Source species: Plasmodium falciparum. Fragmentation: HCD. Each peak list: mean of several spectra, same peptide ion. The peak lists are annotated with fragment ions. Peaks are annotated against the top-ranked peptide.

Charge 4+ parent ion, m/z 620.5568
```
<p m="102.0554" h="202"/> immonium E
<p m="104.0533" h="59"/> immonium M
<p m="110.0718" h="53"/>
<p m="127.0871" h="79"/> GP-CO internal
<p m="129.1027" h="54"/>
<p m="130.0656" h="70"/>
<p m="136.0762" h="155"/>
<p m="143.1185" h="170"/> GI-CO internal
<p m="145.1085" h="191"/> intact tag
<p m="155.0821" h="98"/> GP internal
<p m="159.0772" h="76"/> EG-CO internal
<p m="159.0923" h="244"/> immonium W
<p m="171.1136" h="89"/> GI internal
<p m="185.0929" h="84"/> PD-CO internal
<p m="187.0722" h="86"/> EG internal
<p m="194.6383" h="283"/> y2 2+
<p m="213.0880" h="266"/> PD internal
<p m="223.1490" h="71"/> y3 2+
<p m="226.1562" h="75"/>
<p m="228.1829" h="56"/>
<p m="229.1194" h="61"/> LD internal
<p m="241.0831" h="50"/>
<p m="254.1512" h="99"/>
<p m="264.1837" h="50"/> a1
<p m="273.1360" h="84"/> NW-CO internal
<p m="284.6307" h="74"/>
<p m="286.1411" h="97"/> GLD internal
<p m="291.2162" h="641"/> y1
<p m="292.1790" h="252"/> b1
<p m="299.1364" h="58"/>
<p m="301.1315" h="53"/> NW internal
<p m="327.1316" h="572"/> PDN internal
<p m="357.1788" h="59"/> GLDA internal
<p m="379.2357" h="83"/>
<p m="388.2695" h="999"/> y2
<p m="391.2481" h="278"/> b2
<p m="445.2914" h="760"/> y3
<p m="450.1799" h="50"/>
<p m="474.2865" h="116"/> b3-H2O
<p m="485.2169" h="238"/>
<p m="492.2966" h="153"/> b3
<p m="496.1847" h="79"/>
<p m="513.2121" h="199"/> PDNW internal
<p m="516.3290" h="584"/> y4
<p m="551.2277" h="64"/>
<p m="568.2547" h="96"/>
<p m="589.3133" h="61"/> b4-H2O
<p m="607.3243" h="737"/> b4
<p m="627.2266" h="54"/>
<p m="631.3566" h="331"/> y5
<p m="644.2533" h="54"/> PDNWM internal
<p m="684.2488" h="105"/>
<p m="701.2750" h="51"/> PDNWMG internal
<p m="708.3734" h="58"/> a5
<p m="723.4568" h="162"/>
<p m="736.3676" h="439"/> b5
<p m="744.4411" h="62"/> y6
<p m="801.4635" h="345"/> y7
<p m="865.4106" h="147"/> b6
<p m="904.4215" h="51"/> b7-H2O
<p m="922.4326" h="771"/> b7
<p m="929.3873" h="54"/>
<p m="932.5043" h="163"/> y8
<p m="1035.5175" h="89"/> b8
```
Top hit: [+144.1021]-FVTDEEGIPDNWMGLDAGPK[+144.1021], 0.99
Modifications: an iTRAQ 4-plex tag on the N-terminus and an iTRAQ 4-plex tag on K20; Formula: C105[13C]6H167N25[15N]2O35S; Explained intensity: 86%; Cleavages seen: 16 of 19; From protein: Phosphoglycerate kinase (PGK, P27362)